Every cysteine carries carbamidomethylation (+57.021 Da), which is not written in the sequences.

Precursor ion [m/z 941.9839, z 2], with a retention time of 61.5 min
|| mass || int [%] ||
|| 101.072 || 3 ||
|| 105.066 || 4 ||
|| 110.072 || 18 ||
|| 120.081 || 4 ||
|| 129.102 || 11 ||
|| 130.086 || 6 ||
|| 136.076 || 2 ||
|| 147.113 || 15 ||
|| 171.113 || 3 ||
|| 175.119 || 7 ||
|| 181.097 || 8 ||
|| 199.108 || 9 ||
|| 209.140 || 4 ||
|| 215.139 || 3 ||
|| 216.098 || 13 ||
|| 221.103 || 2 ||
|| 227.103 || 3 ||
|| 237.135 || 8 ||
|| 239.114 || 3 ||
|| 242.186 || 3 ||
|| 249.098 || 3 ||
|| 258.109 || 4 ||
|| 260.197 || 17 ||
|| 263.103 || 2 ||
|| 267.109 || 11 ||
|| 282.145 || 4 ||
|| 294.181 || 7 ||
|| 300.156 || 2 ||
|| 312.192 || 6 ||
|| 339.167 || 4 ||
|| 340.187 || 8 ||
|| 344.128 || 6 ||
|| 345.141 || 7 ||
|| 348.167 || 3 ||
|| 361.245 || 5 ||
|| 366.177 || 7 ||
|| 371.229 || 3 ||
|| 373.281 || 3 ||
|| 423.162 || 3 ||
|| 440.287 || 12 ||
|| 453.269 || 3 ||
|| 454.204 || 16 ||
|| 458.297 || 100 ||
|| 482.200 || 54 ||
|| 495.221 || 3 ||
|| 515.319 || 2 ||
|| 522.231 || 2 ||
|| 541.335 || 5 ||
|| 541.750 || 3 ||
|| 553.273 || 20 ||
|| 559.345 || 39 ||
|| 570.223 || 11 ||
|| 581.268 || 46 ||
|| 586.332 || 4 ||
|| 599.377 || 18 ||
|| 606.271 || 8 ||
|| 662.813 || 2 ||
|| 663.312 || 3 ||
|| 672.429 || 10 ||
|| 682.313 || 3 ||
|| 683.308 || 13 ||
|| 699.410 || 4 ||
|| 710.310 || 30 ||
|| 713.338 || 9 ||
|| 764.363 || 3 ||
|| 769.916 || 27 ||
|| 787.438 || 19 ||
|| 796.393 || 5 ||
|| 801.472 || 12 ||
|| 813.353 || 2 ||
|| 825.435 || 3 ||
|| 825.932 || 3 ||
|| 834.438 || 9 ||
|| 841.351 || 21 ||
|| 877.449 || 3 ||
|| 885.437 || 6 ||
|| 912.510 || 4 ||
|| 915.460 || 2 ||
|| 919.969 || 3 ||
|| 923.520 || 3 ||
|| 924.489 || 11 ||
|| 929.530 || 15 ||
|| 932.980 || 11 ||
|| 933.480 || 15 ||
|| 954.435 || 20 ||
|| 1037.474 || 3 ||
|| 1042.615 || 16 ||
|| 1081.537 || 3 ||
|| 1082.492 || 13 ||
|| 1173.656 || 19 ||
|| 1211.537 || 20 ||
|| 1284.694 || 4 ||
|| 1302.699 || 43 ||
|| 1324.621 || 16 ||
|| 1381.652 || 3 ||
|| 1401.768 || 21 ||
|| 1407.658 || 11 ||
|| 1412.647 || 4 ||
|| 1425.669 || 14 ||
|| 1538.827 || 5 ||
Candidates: {"SQEHVEMLQEITPTLK": 0.99}
Modifications: none | Elemental formula: C81H135N21O28S | Theoretical neutral mass: 1881.9506 Da | Matched intensity: 83% | Species: Homo sapiens | Order not shown by the fragments: S1-Q2
Matched peaks: {"immonium Q": 101.07, "immonium H": 110.07, "y1-H2O+": 129.10, "y1-NH3+": 130.09, "y1+": 147.11, "internal-TP-CO": 171.11, "internal-TP-H2O": 181.10, "internal-TP": 199.11, "internal-HV-CO": 209.14, "internal-IT": 215.14, "b2+": 216.10, "internal-HV": 237.14, "internal-EH-CO": 239.11, "y2-H2O+": 242.19, "internal-EH-H2O": 249.10, "internal-QE": 258.11, "y2+": 260.20, "internal-EH": 267.11, "internal-TPT-H2O": 282.15, "internal-ITP-H2O": 294.18, "internal-TPT": 300.16, "internal-ITP": 312.19, "b3+": 345.14, "internal-EHV-H2O": 348.17, "y3+": 361.25, "internal-EHV": 366.18, "y4-H2O+": 440.29, "a4+": 454.20, "y4+": 458.30, "b4+": 482.20, "internal-EHVE": 495.22, "y5-H2O+": 541.34, "b9++": 541.75, "a5+": 553.27, "y5+": 559.35, "b5+": 581.27, "b10++": 606.27, "b11++": 662.81, "b11++ M+1": 663.31, "y6+": 672.43, "a6+": 682.31, "b6+": 710.31, "b12++": 713.34, "y13++": 769.92, "y7+": 801.47, "a7+": 813.35, "y14-H2O++": 825.44, "y14-NH3++": 825.93, "y14++": 834.44, "b7+": 841.35, "y8-NH3+": 912.51, "y8+": 929.53, "prec-H2O++": 932.98, "prec-H2O++ M+1": 933.48, "b8+": 954.44, "y9+": 1042.62, "b9+": 1082.49, "y10+": 1173.66, "b10+": 1211.54, "y11-H2O+": 1284.69, "y11+": 1302.70, "b11+": 1324.62, "y12+": 1401.77, "b12-H2O+": 1407.66, "b12+": 1425.67, "y13+": 1538.83}

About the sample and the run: Sampled organism(s): Homo sapiens. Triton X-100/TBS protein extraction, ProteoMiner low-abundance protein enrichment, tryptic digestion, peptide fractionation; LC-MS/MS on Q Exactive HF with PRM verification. Conditions of this sample: material: bladder tissue; method: LC-MS/MS, Q Exactive HF. The enzyme used for digestion was trypsin. The spectra were recorded with HCD fragmentation.